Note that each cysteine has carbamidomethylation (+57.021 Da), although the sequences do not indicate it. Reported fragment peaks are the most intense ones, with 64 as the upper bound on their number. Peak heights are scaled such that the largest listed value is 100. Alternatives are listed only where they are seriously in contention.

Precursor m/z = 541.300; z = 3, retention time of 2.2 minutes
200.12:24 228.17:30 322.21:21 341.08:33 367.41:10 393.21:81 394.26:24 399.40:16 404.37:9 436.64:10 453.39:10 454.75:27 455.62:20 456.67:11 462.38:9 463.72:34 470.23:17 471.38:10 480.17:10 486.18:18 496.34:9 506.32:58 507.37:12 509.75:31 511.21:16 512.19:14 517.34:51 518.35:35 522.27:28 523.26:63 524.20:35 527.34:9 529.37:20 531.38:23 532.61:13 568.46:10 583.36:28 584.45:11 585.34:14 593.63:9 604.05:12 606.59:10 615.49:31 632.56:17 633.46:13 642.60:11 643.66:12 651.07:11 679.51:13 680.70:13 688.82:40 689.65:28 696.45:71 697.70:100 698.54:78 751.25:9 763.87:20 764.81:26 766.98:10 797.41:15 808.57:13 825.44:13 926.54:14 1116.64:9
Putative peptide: NLLEILTEW[+3.9949]LAFR (0.90)
PTMs: oxidation to kynurenine on W9
Theoretical neutral mass: 1620.8875 Da
Bond coverage: 7 of 12
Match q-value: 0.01
Annotated peaks:
- 200.12: a(2)
- 228.17: b(2)
- 322.21: y(2)
- 393.21: y(3)
- 394.26: y(3) 13C
- 399.40: b(7)^2
- 454.75: b(8)-18^2 or y(7)-18^2
- 463.72: y(7)^2 or b(8)^2
- 470.23: b(4)
- 506.32: y(4)
- 507.37: y(4) 13C
- 583.36: b(5)
- 584.45: b(5) 13C
- 606.59: b(10)-18^2
- 615.49: b(10)^2
- 651.07: b(11)^2
- 696.45: y(5) or b(6)
- 697.70: y(11)^2
- 797.41: b(7)
- 825.44: y(6)
- 926.54: b(8) or y(7)
- 1116.64: b(9)

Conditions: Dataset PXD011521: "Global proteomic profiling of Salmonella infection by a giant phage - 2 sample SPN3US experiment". The study profiles the proteome of Salmonella enterica serovar Typhimurium cells infected with the giant phage SPN3US. It compares them with an uninfected culture at 20 minutes post infection. Each sample's gel lane was cut into six slices that were analysed separately. The peptides come from proteins digested with trypsin. Instrument used: LTQ Orbitrap Velos. Fragment m/z values are accurate only to about 0.5.